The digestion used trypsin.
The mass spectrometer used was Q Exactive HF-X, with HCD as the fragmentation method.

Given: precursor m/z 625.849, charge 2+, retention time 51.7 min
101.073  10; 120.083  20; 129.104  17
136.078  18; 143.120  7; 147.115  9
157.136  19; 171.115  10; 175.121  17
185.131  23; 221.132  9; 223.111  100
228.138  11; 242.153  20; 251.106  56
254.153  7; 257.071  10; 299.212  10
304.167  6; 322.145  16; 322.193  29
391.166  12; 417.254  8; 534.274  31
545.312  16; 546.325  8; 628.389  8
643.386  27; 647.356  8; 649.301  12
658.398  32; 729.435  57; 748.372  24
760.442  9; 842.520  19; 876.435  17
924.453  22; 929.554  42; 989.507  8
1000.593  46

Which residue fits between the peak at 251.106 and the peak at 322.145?
Observed difference: 71.039. Matching residue: alanine (A). Residue mass: 71.037.

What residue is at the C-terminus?
That is arginine (R).

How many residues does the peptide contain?
Peptide length = 11 residues.

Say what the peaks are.
175.121,y1
304.167,y2
417.254,y3
545.312,y4
658.398,y5
729.435,y6
842.520,y7
929.554,y8
1000.593,y9
251.106,b2
322.145,b3
391.166,b4-18
223.111,a2
157.136,LA-28 internal
185.131,LA internal
242.153,LQ internal
101.073,immonium Q
136.078,immonium Y

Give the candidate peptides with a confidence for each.
SYASLALQLER
Reliability: 99%

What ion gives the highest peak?
m/z 223.111, ion a2, the first 2 residues (SY), charge 1+, minus CO.

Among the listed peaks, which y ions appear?
y1, y2, y3, y4, y5, y6, y7, y8 and y9.